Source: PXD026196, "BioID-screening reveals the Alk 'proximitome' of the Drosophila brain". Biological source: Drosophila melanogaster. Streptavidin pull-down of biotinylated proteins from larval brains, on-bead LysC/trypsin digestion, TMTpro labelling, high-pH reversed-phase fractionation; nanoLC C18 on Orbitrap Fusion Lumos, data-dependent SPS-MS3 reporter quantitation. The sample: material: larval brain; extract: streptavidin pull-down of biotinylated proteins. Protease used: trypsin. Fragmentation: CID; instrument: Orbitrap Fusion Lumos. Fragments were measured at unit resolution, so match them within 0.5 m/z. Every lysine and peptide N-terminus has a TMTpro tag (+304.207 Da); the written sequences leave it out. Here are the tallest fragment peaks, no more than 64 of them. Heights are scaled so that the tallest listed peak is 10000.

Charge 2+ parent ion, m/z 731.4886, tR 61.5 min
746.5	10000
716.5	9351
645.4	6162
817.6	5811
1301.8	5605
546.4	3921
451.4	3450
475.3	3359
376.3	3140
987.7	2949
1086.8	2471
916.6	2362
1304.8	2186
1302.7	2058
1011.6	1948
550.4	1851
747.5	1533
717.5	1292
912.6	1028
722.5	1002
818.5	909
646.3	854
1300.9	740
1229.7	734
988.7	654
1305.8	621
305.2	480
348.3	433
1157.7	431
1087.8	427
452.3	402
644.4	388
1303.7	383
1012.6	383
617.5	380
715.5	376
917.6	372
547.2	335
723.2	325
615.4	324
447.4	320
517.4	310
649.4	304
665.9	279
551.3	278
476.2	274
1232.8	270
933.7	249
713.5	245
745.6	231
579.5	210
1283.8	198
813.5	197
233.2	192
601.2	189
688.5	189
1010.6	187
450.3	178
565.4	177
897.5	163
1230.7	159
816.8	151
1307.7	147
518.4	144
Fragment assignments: 451.4 is y1; 550.4 is y2; 649.4 is y3; 746.5 is y4; 817.6 is y5; 916.6 is y6; 987.7 is y7; 1086.8 is y8; 376.3 is b1; 475.3 is b2; 546.4 is b3; 645.4 is b4; 716.5 is b5; 813.5 is b6; 912.6 is b7; 1011.6 is b8; 348.3 is a1; 447.4 is a2; 617.5 is a4; 722.5 is precursor-H2O++; 452.3 is y1 13C; 476.2 is b2 13C; 547.2 is b3 13C; 551.3 is y2 13C; 646.3 is b4 13C; 717.5 is b5 13C; 747.5 is y4 13C; 818.5 is y5 13C; 917.6 is y6 13C; 988.7 is y7 13C; 1012.6 is b8 13C; 1087.8 is y8 13C
Best match: AVAVAPVVK
Confidence: firm, 99%
Competing matches: none in contention
Modifications: only the fixed ones
Error: +3.5 ppm
Backbone bonds with an ion: 8 of 8
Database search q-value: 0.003
Observed mass: 1460.963 Da